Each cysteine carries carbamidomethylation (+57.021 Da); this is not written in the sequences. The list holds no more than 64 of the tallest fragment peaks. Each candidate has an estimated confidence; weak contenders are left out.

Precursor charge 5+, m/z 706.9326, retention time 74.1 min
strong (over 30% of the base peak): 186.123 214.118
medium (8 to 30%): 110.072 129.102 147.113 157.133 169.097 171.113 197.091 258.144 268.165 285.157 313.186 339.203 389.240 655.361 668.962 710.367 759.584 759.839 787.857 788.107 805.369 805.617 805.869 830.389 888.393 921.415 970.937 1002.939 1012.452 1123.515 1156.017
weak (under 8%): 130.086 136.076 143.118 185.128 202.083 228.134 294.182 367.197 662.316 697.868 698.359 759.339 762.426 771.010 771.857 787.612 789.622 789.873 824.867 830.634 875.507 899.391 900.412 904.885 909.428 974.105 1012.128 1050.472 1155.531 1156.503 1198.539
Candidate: VNVALNSAVSHEPAHPVCPESHGEIM[+15.9949]M[+15.9949]TDLEK - 90%
Modified residues: oxidation on M26 and oxidation on M27
Formula: C148H236N42O52S3
Calculated mass: 3529.6276 Da
Mass error: -0.3 ppm
Bond coverage: 15 of 31
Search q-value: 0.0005
Source protein: Multidrug and toxin extrusion protein 1 (Slc47a1, Q8K0H1)
Species: Mus musculus
Observed mass: 3529.627 Da
Residues whose order the peaks leave open: V1-N2, A4-L5, S7-A8, S10-E12, P13-H15, P16-V17, P19-H22, G23-E24, M26-D29, L30-E31
Marked peaks:
  147.113 y1
  389.240 y3
  899.391 y7
  1012.452 y8
  1198.539 y10
  824.867 y14++
  904.885 y15++
  1002.939 y17++
  668.962 y17+++
  1155.531 y20++
  888.393 y23+++
  921.415 y24+++
  974.105 y26+++
  1012.128 y27+++
  214.118 b2
  313.186 b3
  129.102 y1-H2O
  130.086 y1-NH3
  258.144 y2-H2O
  1123.515 y9-H2O
  970.937 y17-CH4SO++
  197.091 b2-NH3
  367.197 b4-NH3
  186.123 a2
  143.118 internal VA-CO
  157.133 internal AL-CO
  169.097 internal PA
  171.113 internal VA
  185.128 internal AL
  202.083 internal NS
  228.134 internal LN
  285.157 internal NVA
  110.072 imm(H)

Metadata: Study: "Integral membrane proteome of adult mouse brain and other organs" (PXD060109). The analysed material came from Mus musculus. Conditions of this sample: genotype: wild type; material: kidney; extract: integral membrane fraction (carbonate-extracted); time: adult. The proteins had been digested by trypsin.